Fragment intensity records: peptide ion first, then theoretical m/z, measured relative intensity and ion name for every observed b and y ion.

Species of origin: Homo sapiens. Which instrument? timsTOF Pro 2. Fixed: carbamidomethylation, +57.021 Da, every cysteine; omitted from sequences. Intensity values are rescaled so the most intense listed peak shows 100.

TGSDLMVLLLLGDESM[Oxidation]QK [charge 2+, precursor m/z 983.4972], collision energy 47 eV
361.135 25 b4
474.219 12 b5
509.239 48 y4
605.260 82 b6
638.281 44 y5
704.328 82 b7
753.308 65 y6
810.330 96 y7
817.412 56 b8
923.414 62 y8
930.496 100 b9
1036.498 46 y9
1149.582 27 y10
1262.666 52 y11
1361.734 30 y12

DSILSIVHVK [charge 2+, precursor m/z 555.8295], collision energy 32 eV
246.181 15 y2
316.150 36 b3
383.240 53 y3
429.234 11 b4
482.309 61 y4
516.266 12 b5
595.393 27 y5
629.350 5 b6
682.425 97 y6
728.419 8 b7
795.509 100 y7
865.478 6 b8
908.593 11 y8
964.546 5 b9

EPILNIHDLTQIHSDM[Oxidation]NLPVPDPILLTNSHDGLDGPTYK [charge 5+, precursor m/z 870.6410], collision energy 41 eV
227.103 23 b2
508.277 33 y4
565.298 22 y5
567.314 37 b5
637.841 26 b11^2
652.299 25 y12^2
680.325 35 y6
680.398 10 b6
702.823 10 y13^2
759.365 39 y14^2
815.907 62 y15^2
850.430 31 y8
863.942 46 b15^2
872.449 11 y16^2
920.976 10 y17^2
994.481 40 b17^2
1027.016 100 y19^2
1051.023 36 b18^2
1076.550 39 y20^2
1099.549 44 b19^2
1102.516 40 y10
1125.076 10 y21^2
1149.083 21 b20^2

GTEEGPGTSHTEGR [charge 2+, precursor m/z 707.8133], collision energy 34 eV
232.140 93 y2
361.183 80 y3
417.162 41 b4
462.231 83 y4
474.183 100 b5
571.236 59 b6
599.290 81 y5
628.257 41 b7
686.322 56 y6
787.369 47 y7
816.337 76 b9
844.391 59 y8
941.444 41 y9
998.465 37 y10
1054.444 19 b11
1127.508 20 y11
1183.486 34 b12
1256.550 36 y12

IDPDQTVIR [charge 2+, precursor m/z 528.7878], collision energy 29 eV
288.203 29 y2
387.271 49 y3
488.319 67 y4
616.378 31 y5
731.405 49 y6
828.457 100 y7
943.484 22 y8

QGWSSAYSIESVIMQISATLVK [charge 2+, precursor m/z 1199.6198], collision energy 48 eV
246.181 98 y2
372.167 42 b3
459.199 93 b4
460.313 73 y4
531.350 100 y5
546.231 53 b5
617.268 22 b6
618.382 85 y6
731.466 19 y7
780.331 20 b7
859.525 47 y8
867.363 24 b8
980.447 19 b9
990.565 17 y9
1103.649 36 y10

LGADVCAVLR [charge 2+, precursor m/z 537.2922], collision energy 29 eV
288.203 20 y2
357.177 19 b4
387.271 20 y3
456.245 11 b5
458.309 64 y4
616.276 18 b6
618.339 100 y5
687.313 12 b7
717.408 36 y6
832.435 25 y7
903.472 21 y8
960.493 30 y9

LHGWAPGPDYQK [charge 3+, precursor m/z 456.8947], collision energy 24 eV
251.150 37 b2
275.171 44 y2
325.661 100 y5^2
402.698 73 y7^2
438.235 17 y3
494.251 68 b4
531.256 17 y9^2
553.262 17 y4
565.288 83 b5
650.314 51 y5
707.336 80 y6
719.362 69 b7
804.389 83 y7
1118.526 76 y10

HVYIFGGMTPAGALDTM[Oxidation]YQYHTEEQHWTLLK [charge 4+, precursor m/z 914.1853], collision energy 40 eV
387.700 100 b7^2
400.198 27 b3
474.329 13 y4
503.744 31 b9^2
513.282 43 b4
552.271 54 b10^2
587.789 80 b11^2
592.309 31 y9^2
616.300 58 b12^2
660.350 54 b5
660.408 28 y5
717.372 24 b6
774.393 24 b7
905.434 12 b8
925.525 23 y7
938.455 29 y14^2
1006.482 39 b9
1120.010 53 y17^2
1176.552 15 y18^2
1183.611 21 y9
1231.593 60 b12
1240.581 25 y20^2
1324.626 37 y22^2

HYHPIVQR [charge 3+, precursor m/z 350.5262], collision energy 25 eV
301.130 39 b2
303.178 31 y2
375.224 21 y6^2
402.246 85 y3
438.188 22 b3
515.330 100 y4
612.383 46 y5
648.325 19 b5
747.394 25 b6

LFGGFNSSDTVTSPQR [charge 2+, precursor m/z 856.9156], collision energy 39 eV
303.178 46 y2
318.181 29 b3
375.203 56 b4
400.230 100 y3
487.262 29 y4
522.271 35 b5
588.310 76 y5
687.378 14 y6
723.346 36 b7
788.426 29 y7
903.453 29 y8
990.485 55 y9
1026.453 31 b10
1077.517 14 y10
1125.521 53 b11
1191.560 28 y11
1226.569 28 b12
1452.671 14 y14

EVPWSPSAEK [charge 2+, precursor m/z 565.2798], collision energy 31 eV
229.118 18 b2
276.155 7 y2
347.193 32 y3
434.225 27 y4
512.250 25 b4
531.277 55 y5
618.309 100 y6
804.389 37 y7
901.441 34 y8
1000.510 6 y9